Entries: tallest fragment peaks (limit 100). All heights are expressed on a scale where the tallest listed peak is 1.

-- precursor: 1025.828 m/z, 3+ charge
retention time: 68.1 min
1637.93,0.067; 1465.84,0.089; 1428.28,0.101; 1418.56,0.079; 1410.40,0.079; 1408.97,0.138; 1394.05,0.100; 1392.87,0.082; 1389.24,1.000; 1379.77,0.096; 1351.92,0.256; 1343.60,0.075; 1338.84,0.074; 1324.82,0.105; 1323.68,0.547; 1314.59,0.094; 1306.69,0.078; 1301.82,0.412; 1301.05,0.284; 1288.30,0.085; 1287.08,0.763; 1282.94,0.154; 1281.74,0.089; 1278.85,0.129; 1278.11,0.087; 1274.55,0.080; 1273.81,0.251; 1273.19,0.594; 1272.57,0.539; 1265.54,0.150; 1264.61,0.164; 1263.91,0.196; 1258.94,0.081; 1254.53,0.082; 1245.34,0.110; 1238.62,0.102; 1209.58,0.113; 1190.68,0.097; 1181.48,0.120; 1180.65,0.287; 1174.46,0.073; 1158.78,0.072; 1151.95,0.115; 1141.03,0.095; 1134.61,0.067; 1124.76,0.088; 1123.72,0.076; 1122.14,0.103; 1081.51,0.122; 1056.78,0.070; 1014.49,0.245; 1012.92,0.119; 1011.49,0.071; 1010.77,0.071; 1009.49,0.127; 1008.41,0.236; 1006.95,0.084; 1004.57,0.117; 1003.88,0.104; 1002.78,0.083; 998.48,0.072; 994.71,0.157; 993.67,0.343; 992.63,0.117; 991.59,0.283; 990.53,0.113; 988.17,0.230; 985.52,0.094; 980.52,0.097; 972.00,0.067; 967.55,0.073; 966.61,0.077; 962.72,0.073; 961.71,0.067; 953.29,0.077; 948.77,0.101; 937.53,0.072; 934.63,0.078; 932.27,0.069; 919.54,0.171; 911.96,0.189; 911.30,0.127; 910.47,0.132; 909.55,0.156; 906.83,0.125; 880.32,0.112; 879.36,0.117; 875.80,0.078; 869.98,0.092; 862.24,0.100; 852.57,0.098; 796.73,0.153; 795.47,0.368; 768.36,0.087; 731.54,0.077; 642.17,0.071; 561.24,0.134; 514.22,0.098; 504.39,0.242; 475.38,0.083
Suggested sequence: NKMTPSGYTLD(cam)QC(cam)IQTGVDNPGHPFIK
Confidence: low, 55%
Also possible: NKMTPSGYTLDQC(cam)IQTGVD(cam)NPGHPFIK (very low, 10%)
Matched peaks (first sequence): {"b4": 475.38, "y4": 504.39, "y7": 795.47, "b8": 879.36, "y8": 909.55, "b16(2+)": 948.77, "b9": 980.52, "y26(3+)": 988.17, "y10": 1123.72, "b20(2+)": 1141.03, "y11 or y20(2+)": 1180.65, "y12": 1281.74, "b23(2+)": 1287.08, "y23(2+)": 1301.05, "y24(2+)": 1351.92}

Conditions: Organism: Mus musculus. Proteomic study of mouse soleus muscle under altered gravity (spaceflight, hypergravity and hindlimb unloading) to find gravity-responsive proteins linked to muscle and bone loss. Muscles from male C57BL/6J mice were analysed against matched controls, and soluble and insoluble protein fractions appear to have been measured separately. Experimental condition: strain: C57BL/6J; material: soleus muscle; treatment: hypergravity. The protein sample was treated with trypsin for digestion. Instrument: LTQ Orbitrap Elite. Fragment m/z values are accurate only to about 0.5.